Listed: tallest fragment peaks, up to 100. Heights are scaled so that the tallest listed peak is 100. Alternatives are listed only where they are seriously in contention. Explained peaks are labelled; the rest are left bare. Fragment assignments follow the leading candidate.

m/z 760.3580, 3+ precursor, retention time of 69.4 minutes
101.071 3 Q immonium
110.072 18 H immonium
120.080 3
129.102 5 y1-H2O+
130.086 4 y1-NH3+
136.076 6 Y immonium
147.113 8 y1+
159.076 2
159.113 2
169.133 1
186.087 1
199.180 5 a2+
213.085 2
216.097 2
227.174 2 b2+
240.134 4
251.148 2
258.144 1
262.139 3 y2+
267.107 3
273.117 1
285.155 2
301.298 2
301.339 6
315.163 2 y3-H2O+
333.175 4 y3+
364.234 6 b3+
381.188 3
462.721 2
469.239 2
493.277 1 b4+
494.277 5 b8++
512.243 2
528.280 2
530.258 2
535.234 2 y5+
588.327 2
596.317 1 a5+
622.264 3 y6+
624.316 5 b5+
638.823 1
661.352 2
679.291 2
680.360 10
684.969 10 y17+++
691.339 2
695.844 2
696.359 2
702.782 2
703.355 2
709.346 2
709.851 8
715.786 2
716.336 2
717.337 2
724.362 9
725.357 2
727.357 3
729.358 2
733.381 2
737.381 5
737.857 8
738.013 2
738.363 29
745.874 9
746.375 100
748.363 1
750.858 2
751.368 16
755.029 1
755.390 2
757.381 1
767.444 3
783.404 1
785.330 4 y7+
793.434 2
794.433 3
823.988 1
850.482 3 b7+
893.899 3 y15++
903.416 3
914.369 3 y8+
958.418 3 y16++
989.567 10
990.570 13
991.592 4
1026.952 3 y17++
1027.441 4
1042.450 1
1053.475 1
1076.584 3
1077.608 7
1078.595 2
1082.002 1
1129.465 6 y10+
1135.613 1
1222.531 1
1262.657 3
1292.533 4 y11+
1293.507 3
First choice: LLHEMLLHYSQEYSSDADK (0.99)
Calculated monoisotopic mass: 2278.0576 Da; Matched intensity: 26%; Bond coverage: 14 of 18; Protein match: ADP-ribosylation factor-binding protein GGA3 (Gga3, Q8BMI3); Residues: 227-245

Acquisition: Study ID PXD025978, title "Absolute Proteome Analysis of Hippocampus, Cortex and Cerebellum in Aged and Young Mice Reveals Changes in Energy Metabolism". The sample under study is from Mus musculus. Proteins were digested with trypsin. The mass spectrometer used was Q Exactive HF, with HCD as the fragmentation method.